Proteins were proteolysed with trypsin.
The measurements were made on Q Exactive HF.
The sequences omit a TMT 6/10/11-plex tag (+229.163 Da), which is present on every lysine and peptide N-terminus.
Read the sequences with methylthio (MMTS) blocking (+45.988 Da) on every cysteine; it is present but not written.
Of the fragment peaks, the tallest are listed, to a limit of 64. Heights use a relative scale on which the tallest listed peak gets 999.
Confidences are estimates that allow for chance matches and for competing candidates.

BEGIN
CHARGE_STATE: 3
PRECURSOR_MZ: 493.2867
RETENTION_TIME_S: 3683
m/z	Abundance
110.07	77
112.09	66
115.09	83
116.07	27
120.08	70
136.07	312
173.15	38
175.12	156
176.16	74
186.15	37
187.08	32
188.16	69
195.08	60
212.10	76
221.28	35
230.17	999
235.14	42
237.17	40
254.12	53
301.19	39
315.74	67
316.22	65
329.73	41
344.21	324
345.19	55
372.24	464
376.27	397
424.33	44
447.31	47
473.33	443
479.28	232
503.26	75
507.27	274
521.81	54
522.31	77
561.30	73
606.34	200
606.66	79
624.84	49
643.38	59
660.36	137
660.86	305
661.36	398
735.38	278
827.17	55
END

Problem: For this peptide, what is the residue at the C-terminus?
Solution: That is lysine (K).

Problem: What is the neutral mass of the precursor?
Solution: With 1.00728 as the proton mass, (m/z − 1.00728) × 3 = 1476.838 Da.

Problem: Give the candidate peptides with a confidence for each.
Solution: NYVENRPK, probability 99%

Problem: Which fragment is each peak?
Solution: 112.09 = imm. R-NH3; 136.07 = imm. Y; 230.17 = whole tag; 237.17 = y2 2+; 316.22 = a1; 344.21 = b1; 372.24 = y4 2+; 376.27 = y1; 473.33 = y2; 479.28 = a2; 503.26 = b6 2+; 507.27 = b2; 606.34 = b3; 735.38 = b4

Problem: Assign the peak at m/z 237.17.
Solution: The signal at m/z 237.17 corresponds to y2 2+, namely the last 2 residues (PK), charge 2+.